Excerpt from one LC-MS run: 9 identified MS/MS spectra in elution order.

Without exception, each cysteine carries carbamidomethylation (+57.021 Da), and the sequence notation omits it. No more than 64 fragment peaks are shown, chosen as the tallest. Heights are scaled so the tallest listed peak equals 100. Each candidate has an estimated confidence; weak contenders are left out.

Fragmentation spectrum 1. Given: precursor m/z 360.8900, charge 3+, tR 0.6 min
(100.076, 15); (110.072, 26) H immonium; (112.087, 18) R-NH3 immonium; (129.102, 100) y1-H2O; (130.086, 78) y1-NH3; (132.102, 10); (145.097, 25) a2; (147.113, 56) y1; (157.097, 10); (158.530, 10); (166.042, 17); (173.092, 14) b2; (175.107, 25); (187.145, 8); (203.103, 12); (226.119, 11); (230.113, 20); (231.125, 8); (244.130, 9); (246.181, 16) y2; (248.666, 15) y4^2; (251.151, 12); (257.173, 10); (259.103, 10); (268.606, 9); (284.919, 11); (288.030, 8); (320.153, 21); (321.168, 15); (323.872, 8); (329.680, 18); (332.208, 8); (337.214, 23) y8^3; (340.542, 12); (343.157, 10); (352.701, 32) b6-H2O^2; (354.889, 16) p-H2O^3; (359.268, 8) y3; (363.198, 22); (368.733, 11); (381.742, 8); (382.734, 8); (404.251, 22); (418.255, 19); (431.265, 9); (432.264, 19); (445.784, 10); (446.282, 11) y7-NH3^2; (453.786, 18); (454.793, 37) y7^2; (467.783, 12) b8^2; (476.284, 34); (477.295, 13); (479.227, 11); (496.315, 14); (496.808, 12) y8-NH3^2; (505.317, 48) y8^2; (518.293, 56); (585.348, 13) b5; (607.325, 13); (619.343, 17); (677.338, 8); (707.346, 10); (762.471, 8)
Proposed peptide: ATQRKHLVK 90%
Calculated mass: 1079.6564 Da | Bond coverage: 6 of 8 | Taxon: Homo sapiens | Precursor neutral mass: 1079.648 Da

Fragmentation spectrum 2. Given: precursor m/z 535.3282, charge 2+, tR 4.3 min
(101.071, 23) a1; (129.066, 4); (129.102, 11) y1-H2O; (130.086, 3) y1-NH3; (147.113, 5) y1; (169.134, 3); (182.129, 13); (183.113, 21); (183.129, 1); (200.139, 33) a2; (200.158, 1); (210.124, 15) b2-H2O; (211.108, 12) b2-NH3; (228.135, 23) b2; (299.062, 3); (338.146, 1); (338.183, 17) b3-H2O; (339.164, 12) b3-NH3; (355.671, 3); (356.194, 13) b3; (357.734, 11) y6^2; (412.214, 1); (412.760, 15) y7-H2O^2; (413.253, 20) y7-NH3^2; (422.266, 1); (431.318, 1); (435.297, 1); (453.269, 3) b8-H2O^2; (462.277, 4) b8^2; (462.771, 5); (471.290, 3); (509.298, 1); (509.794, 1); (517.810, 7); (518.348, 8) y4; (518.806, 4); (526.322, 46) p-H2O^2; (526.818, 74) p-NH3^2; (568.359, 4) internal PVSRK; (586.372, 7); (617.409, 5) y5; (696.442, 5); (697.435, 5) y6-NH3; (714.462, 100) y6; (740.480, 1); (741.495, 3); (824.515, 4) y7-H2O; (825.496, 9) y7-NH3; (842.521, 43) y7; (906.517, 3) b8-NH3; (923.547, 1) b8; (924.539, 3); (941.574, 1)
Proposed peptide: QVQPVSRKK 99%
Calculated mass: 1068.6404 Da | Bond coverage: 5 of 8 | Taxon: Homo sapiens | Precursor neutral mass: 1068.642 Da

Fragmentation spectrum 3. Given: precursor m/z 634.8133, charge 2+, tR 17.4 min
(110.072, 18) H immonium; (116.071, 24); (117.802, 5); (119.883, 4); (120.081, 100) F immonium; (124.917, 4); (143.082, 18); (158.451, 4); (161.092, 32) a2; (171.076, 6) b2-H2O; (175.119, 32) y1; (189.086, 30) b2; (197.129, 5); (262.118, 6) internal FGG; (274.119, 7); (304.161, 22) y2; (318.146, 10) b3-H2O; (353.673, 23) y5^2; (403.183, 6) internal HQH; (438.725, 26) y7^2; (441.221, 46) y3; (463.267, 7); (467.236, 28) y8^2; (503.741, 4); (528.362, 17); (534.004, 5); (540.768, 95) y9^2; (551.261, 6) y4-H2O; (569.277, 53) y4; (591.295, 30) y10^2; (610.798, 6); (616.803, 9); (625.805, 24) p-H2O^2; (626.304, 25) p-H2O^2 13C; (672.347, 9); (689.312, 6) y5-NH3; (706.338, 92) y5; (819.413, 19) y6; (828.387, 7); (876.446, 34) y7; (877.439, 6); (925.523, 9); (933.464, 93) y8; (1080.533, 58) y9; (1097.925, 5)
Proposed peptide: STFGGLHQHER 99%
Calculated mass: 1267.6058 Da | Bond coverage: 10 of 10 | Taxon: Homo sapiens | Precursor neutral mass: 1267.612 Da

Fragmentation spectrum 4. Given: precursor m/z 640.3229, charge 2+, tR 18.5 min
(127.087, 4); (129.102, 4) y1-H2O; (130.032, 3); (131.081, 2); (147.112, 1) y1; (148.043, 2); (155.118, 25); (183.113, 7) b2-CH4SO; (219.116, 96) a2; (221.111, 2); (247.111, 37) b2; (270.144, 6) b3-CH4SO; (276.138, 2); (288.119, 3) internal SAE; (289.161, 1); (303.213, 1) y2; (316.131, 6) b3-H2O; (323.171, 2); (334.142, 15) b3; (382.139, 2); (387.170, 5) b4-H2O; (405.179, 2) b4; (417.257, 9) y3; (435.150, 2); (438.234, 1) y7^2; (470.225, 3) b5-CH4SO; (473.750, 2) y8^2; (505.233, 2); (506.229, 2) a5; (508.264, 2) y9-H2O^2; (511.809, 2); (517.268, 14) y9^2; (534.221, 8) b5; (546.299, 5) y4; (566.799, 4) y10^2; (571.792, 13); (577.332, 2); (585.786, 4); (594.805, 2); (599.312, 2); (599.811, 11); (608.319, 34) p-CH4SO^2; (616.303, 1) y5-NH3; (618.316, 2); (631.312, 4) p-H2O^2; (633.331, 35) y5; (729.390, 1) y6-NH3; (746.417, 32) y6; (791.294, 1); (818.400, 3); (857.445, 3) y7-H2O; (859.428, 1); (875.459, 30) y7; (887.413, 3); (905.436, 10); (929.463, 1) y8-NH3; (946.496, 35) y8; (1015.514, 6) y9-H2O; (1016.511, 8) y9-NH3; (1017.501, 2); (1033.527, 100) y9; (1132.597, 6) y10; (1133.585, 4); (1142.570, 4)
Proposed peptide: M(ox)VSAEISENRK 99%
Calculated mass: 1278.6238 Da | Bond coverage: 10 of 10 | Taxon: Homo sapiens | Precursor neutral mass: 1278.631 Da

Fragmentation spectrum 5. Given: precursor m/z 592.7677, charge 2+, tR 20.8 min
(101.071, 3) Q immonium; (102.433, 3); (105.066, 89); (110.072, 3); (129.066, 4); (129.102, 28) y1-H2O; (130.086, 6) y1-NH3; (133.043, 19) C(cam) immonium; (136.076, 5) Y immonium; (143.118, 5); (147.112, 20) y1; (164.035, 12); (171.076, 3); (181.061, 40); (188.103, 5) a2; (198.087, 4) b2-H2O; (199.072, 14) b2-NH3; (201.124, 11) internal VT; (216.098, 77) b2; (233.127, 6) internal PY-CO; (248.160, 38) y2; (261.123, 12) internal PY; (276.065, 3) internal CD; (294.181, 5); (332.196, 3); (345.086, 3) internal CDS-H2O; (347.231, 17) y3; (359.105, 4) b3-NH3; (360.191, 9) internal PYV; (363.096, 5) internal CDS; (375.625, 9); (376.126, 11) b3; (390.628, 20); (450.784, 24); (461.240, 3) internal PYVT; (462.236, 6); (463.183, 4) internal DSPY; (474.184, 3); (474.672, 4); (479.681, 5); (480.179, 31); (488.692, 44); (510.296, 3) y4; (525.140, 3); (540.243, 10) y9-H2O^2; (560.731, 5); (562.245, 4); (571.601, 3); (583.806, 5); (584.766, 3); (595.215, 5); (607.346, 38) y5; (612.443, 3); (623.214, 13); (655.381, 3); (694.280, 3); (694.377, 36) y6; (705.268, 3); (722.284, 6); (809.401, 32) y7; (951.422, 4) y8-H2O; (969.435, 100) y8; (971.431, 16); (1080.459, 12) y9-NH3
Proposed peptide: SQCDSPYVTK 99%
Calculated mass: 1183.5179 Da | Bond coverage: 8 of 9 | Taxon: Homo sapiens | Precursor neutral mass: 1183.521 Da

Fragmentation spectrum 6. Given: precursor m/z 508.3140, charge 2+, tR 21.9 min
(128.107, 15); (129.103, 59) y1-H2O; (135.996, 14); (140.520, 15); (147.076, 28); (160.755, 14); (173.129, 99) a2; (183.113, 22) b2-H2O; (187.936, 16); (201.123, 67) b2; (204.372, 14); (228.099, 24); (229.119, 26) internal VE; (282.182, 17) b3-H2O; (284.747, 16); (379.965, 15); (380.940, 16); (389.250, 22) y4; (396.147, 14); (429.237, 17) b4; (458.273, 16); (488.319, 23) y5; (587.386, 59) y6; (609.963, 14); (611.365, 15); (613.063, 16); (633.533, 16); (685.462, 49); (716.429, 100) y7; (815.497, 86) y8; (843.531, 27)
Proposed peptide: VTVEVVGKGK 99%
Calculated mass: 1014.6073 Da | Bond coverage: 5 of 9 | Taxon: Homo sapiens | Precursor neutral mass: 1014.613 Da

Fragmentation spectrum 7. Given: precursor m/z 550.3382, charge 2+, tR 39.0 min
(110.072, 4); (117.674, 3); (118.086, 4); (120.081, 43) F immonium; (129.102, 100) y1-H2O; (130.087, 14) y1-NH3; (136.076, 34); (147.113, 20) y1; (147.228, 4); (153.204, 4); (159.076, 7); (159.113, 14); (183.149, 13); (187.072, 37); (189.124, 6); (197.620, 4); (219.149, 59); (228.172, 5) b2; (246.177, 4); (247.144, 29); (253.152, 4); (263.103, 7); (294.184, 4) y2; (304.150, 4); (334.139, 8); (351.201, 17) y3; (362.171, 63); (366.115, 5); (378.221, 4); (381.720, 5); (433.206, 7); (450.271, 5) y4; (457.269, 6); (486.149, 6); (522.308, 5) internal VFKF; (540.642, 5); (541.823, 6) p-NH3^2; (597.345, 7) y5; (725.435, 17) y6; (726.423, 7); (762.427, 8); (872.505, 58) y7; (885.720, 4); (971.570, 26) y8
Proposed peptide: KVFKFVGFK 99%
Calculated mass: 1098.6590 Da | Bond coverage: 8 of 8 | Taxon: Homo sapiens | Precursor neutral mass: 1098.662 Da

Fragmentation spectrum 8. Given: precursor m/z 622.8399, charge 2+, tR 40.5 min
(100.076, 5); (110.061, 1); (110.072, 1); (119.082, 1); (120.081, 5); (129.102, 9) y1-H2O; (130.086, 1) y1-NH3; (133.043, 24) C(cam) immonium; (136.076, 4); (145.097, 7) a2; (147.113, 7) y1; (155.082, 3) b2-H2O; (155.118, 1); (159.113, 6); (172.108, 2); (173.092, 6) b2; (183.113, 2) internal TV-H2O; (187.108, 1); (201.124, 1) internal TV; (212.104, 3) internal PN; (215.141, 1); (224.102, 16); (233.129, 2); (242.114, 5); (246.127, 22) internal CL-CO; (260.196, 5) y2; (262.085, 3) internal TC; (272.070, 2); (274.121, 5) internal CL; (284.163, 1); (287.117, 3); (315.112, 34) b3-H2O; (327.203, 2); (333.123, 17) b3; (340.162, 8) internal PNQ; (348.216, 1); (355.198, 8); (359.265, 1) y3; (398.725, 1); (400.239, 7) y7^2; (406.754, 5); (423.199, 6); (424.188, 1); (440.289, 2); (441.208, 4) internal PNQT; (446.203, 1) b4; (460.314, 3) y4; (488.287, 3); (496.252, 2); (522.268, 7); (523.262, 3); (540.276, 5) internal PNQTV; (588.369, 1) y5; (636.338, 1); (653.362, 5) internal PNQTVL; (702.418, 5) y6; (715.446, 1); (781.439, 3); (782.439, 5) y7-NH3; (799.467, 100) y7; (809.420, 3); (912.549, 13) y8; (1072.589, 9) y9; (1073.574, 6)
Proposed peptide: ATCLPNQTVLK 99%
Calculated mass: 1243.6595 Da | Bond coverage: 9 of 10 | Taxon: Homo sapiens | Precursor neutral mass: 1243.665 Da

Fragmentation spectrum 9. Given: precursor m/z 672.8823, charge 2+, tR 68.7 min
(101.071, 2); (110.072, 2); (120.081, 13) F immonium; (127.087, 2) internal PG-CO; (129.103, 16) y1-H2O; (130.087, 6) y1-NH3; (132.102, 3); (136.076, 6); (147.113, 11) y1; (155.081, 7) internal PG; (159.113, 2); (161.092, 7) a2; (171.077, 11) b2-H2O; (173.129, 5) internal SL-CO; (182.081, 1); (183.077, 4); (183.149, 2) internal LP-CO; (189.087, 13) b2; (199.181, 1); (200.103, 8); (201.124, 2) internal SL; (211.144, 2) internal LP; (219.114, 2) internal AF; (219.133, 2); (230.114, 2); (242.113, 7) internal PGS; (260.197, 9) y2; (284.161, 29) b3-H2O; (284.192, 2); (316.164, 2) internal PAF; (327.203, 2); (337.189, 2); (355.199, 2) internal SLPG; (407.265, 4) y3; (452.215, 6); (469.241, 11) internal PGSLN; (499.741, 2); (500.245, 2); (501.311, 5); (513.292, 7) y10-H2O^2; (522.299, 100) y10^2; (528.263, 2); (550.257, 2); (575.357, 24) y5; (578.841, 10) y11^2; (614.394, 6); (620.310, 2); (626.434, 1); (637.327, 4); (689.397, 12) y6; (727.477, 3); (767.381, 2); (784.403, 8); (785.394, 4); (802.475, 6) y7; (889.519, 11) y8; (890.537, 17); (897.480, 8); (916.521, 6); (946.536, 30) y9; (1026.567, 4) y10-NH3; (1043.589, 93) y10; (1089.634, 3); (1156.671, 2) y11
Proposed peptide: TSLPGSLNPAFLK 99%
Calculated mass: 1343.7449 Da | Bond coverage: 10 of 12 | Taxon: Homo sapiens | Precursor neutral mass: 1343.750 Da

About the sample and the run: This sample is of Homo sapiens origin. The sample: strain: SUP-B15; material: cells; extract: HLA class I bound peptides (immunoprecipitation); method: Q Exactive. The peptide ions were fragmented by HCD.